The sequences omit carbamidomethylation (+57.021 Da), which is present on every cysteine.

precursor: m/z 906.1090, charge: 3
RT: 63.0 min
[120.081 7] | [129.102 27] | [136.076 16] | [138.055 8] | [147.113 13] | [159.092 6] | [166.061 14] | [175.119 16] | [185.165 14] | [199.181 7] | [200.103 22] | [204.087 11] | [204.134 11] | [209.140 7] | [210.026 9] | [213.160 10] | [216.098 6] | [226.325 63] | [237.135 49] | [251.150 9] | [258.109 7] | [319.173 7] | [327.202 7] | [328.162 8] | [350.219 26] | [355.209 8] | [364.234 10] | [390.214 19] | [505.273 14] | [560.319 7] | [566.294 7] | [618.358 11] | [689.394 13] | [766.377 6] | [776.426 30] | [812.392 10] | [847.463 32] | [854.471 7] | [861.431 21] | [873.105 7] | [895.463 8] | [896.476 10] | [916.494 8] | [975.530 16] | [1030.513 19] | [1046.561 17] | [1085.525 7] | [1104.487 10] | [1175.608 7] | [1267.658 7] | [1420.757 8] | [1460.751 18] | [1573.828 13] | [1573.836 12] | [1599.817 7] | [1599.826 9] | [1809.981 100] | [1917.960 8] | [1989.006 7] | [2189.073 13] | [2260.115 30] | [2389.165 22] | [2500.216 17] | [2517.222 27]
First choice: AQQEAEAAQRLSEEEAQASAISVGSR
Probability correct: 0.99
Modified residues: none
Theoretical neutral mass: 2715.3060 Da
Precursor mass error: -0.3 ppm
Bond coverage: 18 of 25
Precursor neutral mass: 2715.305 Da
Stretches of unproven order: A1-Q2, R10-E14, S22-V23, G24-S25
Explained peaks:
m/z 175.119: y1
m/z 319.173: y3
m/z 505.273: y5
m/z 618.358: y6
m/z 689.394: y7
m/z 776.426: y8
m/z 847.463: y9
m/z 975.530: y10
m/z 1046.561: y11
m/z 1175.608: y12
m/z 895.463: y17 2+
m/z 1917.960: y18
m/z 1989.006: y19
m/z 1030.513: y20 2+
m/z 2189.073: y21
m/z 2260.115: y22
m/z 2389.165: y23
m/z 2517.222: y24
m/z 200.103: b2
m/z 328.162: b3

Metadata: Species sampled: Rattus norvegicus. Sample details: strain: Brown Norway; material: visual cortex; treatment: orchiectomy. Digested with trypsin. What were the spectra measured on? Orbitrap Exploris 480.